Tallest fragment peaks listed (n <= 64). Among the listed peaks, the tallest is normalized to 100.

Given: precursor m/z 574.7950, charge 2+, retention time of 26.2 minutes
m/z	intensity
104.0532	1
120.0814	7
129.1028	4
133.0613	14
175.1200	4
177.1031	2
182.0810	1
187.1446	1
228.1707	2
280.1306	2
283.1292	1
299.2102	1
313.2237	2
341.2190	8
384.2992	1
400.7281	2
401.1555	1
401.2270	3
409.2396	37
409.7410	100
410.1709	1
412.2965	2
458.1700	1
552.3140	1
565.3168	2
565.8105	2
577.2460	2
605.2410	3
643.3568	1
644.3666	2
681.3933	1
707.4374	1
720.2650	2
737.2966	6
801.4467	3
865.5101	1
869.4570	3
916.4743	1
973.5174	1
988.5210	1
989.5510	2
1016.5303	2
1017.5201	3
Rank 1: VKALPDGMGFN
Certainty: 99%
Modifications: none
Elemental formula: C51H81N13O15S
Calculated mass: 1147.5696 Da
Intensity explained: 19%
Backbone bonds with an ion: 6 of 10
Protein: Chaperonin GroEL (groEL, A0A1M6E6S5)
Position in protein: 468-478
Measured neutral mass: 1147.575 Da
Peptide ends: one end was not made by the enzyme
Order taken from the database: V1-K2, P5-G7, M8-G9
Fragment ions:
104.0532	1	imm. M
120.0814	7	imm. F
129.1028	4	?
133.0613	14	y1
175.1200	4	?
177.1031	2	?
182.0810	1	?
187.1446	1	?
228.1707	2	b2
280.1306	2	y2
283.1292	1	?
299.2102	1	b3
313.2237	2	?
341.2190	8	?
384.2992	1	a4
400.7281	2	?
401.1555	1	?
401.2270	3	?
409.2396	37	?
409.7410	100	?
410.1709	1	?
412.2965	2	b4
458.1700	1	?
552.3140	1	?
565.3168	2	?
565.8105	2	?
577.2460	2	?
605.2410	3	?
643.3568	1	?
644.3666	2	?
681.3933	1	b7
707.4374	1	?
720.2650	2	y7-NH3
737.2966	6	y7
801.4467	3	?
865.5101	1	?
869.4570	3	b9
916.4743	1	?
973.5174	1	?
988.5210	1	?
989.5510	2	?
1016.5303	2	b10
1017.5201	3	?

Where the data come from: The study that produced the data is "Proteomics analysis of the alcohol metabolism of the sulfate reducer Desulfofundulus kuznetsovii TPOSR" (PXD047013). This one is from Desulfofundulus sp. TPOSR. Experimental condition: strain: TPOSR (DSM 110707); genome: GCF_011393055.1; material: cells; time: mid-exponential phase. The protease here was trypsin. The fragmentation method was HCD, and the measurements were made on Orbitrap Exploris 480.